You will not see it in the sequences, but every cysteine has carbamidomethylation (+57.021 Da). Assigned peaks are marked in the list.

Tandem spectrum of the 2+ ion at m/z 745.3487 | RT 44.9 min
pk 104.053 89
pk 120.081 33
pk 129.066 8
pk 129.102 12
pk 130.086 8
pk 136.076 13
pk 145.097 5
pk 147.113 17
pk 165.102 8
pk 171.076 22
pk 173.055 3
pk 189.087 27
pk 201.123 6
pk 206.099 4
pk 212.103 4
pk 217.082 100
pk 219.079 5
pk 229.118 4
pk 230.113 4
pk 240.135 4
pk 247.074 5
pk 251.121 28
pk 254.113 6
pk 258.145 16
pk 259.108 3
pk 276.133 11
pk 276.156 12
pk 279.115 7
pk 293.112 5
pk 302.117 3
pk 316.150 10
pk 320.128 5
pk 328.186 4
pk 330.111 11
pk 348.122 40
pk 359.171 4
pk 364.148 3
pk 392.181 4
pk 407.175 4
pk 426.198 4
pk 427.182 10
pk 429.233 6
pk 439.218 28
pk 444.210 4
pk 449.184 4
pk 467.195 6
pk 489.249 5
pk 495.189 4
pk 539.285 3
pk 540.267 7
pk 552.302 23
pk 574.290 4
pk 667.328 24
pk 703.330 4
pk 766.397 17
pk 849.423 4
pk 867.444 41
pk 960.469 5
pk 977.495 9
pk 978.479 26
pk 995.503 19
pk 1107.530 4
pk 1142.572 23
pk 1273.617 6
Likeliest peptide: no confident match

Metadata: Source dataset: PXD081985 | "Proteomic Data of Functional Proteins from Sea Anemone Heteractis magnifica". Conditions of this sample: organism: Heteractis magnifica; material: tentacle tissue. Enzyme used for proteolysis: trypsin. Instrument: Q Exactive, HCD.